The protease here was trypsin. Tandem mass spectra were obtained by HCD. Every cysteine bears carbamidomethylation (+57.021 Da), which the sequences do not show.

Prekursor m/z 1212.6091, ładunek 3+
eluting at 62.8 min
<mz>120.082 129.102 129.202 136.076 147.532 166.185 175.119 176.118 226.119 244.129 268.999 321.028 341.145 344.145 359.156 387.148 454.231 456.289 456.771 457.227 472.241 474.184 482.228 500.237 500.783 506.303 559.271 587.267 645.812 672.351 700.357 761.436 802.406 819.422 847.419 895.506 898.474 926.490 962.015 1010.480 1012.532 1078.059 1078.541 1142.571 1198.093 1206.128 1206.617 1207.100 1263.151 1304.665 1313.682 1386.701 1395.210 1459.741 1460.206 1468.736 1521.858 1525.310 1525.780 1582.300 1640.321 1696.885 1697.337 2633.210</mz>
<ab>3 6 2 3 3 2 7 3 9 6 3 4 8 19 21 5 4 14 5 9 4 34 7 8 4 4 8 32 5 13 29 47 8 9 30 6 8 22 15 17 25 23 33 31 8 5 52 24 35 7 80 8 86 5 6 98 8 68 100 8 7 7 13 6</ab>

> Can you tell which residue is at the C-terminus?
R, that is, arginine.

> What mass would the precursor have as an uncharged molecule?
3634.805 Da, i.e. (m/z − 1.00728) × 3.

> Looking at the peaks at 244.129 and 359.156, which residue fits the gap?
Subtraction gives 115.027, which matches the residue mass of aspartate (D) (115.027).

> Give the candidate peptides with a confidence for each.
DKDDILFYTLQEMTAGASDYFSLVSVNRPALR, confident, 99%

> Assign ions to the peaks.
y(1) at 175.119, y(4) at 456.289, y(8)++ at 456.771, y(9)++ at 506.303, y(13) at 1521.858, y(13)++ at 761.436, y(17)++ at 926.490, y(18)++ at 962.015, y(19)++ at 1012.532, y(20)++ at 1078.059, y(21)++ at 1142.571, y(22)++ at 1206.617, y(23)++ at 1263.151, y(24)++ at 1313.682, y(25)++ at 1395.210, y(26)++ at 1468.736, b(2) at 244.129, b(3) at 359.156, b(4) at 474.184, b(5) at 587.267, b(6) at 700.357, b(7) at 847.419, b(8) at 1010.480, y(8)-NH3 at 895.506, y(22)-NH3++ at 1198.093, y(24)-H2O++ at 1304.665, y(25)-NH3++ at 1386.701, y(26)-H2O++ at 1459.741, y(26)-NH3++ at 1460.206, b(2)-H2O at 226.119, b(3)-H2O at 341.145, a(5) at 559.271, a(7) at 819.422, internal DDI at 344.145, internal DDIL at 457.227, internal KDDI at 472.241, imm F at 120.082, imm Y at 136.076

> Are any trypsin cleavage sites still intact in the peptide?
Missed sites: 1, after K2.

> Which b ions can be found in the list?
b2, b3, b4, b5, b6, b7 and b8.

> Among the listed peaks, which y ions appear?
y1, y4, y8, y9, y13, y17, y18, y19, y20, y21, y22, y23, y24, y25 and y26.